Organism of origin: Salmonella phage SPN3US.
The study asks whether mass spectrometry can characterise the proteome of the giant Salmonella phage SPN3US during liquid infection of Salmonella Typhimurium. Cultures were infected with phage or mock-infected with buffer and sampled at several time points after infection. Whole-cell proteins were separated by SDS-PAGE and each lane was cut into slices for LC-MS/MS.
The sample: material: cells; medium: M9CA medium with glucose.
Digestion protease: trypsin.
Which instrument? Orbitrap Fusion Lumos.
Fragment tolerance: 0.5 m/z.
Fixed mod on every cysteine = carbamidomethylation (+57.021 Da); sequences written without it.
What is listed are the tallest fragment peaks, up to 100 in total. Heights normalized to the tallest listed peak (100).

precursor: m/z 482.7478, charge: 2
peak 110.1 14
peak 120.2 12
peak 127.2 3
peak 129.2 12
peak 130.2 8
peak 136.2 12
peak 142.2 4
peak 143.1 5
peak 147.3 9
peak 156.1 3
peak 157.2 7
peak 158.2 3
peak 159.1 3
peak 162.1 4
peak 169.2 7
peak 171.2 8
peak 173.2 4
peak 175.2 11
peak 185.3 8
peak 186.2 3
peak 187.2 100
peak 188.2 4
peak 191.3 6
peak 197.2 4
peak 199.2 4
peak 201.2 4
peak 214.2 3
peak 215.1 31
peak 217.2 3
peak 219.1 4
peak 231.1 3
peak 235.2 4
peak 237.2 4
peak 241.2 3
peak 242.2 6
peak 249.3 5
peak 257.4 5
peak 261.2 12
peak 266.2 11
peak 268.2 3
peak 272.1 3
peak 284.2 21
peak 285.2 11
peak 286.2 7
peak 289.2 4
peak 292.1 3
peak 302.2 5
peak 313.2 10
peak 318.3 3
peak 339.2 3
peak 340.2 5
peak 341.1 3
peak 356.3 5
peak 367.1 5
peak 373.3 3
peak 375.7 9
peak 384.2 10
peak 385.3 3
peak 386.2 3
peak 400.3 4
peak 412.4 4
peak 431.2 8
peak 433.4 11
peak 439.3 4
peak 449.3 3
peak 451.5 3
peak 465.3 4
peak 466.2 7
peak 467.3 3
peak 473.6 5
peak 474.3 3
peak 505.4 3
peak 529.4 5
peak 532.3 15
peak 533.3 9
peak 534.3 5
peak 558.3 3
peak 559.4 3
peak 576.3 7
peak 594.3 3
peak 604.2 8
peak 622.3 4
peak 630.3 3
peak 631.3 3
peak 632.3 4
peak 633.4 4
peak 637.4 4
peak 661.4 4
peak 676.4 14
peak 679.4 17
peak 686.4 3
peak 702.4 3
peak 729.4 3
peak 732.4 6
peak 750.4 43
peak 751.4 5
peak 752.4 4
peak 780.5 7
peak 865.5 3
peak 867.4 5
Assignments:
147.3,y(1)
284.2,y(2)
431.2,y(3)
532.3,y(4)
679.4,y(5)
750.4,y(6)
375.7,y(6)^2
215.1,b(2)
129.2,y(1)-H2O
266.2,y(2)-H2O
661.4,y(5)-H2O
732.4,y(6)-H2O
268.2,b(3)-H2O
187.2,a(2)
110.1,H immonium
120.2,F immonium
751.4,y(6) isotope
Top candidate: DVAFTFHK
Confidence: 99%
Other contenders: none
PTMs: none | Precursor mass error: -0.4 ppm